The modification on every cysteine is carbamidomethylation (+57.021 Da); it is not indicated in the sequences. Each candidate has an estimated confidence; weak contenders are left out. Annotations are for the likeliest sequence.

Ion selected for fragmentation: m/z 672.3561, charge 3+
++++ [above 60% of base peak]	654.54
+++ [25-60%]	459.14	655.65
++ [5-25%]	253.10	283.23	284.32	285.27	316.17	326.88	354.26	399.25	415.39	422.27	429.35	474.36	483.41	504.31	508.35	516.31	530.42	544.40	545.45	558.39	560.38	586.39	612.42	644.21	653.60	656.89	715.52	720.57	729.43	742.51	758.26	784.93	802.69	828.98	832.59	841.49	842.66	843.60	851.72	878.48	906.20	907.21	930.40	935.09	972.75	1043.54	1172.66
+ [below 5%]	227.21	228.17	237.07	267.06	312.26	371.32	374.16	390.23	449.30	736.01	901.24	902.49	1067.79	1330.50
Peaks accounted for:
- 586.39: y5+
- 742.51: y7+
- 843.60: y8+
- 422.27: y8++
- 972.75: y9+
- 729.43: y14++
- 316.17: b3+
- 429.35: b4+
- 558.39: b5+
- 758.26: b7+
- 930.40: b9+
- 1043.54: b10+
- 1172.66: b11+
- 1330.50: b13+
- 715.52: b14++
- 828.98: b16++
- 878.48: b17++
- 935.09: b18++
- 720.57: y14-H2O++
- 784.93: y15-H2O++
- 841.49: y16-H2O++
- 906.20: y17-H2O++
Match: VSEIEAEGDIETGVNIVLK, probability 99%
Modifications: none
Elemental formula: C87H147N21O33
Precursor mass error: -0.3 ppm
Share of listed intensity explained: 31%
Bond coverage: 13 of 18
Precursor neutral mass: 2014.046 Da
Order taken from the database: V1-E3, A6-E7, G8-D9, N15-I16

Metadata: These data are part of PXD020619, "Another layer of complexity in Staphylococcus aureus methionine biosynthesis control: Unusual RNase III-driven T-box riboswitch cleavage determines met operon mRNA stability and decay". Origin (species): Staphylococcus aureus subsp. aureus str. Newman. Sample conditions: strain: Newman; material: cells; medium: chemically defined medium without methionine; treatment: methionine addition after methionine deprivation; dose: 10 mM methionine. Protease for the digest: trypsin. Fragment m/z values are accurate only to about 0.5.